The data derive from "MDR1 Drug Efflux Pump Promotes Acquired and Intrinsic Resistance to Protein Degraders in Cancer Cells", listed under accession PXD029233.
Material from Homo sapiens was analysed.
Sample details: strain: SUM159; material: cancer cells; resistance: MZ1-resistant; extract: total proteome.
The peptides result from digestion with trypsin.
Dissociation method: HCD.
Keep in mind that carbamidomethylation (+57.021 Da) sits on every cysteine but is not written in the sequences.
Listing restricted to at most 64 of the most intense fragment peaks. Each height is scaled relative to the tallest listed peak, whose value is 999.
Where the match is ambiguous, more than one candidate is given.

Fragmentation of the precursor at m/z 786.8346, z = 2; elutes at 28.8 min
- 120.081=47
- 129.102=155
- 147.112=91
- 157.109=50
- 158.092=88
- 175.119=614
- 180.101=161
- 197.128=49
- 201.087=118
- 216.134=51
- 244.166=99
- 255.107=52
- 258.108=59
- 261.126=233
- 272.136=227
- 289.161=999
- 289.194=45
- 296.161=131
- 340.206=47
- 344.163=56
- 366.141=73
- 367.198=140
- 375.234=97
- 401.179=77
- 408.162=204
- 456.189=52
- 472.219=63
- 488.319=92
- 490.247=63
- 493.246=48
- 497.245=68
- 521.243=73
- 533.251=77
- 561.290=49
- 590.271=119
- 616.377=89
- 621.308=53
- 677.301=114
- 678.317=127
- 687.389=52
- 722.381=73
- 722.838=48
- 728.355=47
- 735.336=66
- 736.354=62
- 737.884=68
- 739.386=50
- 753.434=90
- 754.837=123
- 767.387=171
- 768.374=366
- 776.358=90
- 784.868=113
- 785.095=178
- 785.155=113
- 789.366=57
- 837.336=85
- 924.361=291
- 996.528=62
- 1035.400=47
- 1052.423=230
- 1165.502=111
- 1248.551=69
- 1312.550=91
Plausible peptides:
- LM(ox)M(ox)LQSCSGPTCR | 0.99
Modifications: oxidation on M2 and oxidation on M3
Molecular formula: C60H105N19O22S4
Monoisotopic mass: 1571.6564 Da
Error: -1.1 ppm
Explained intensity: 35%
Backbone bonds with an ion: 9 of 12
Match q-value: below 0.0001
Protein match: N-acetylglucosamine-6-sulfatase (GNS, P15586)
Organism: Homo sapiens
Observed mass: 1571.655 Da
Peak identities: 175.12 -> y1, 533.25 -> y4, 590.27 -> y5, 677.30 -> y6, 837.34 -> y7, 924.36 -> y8, 1052.42 -> y9, 1165.50 -> y10, 1312.55 -> y11, 261.13 -> b2, 408.16 -> b3, 521.24 -> b4, 157.11 -> y1-H2O, 158.09 -> y1-NH3, 1035.40 -> y9-NH3, 1248.55 -> y11-CH4SO, 197.13 -> b2-CH4SO, 344.16 -> b3-CH4SO, 754.84 -> precursor-CH4SO^2+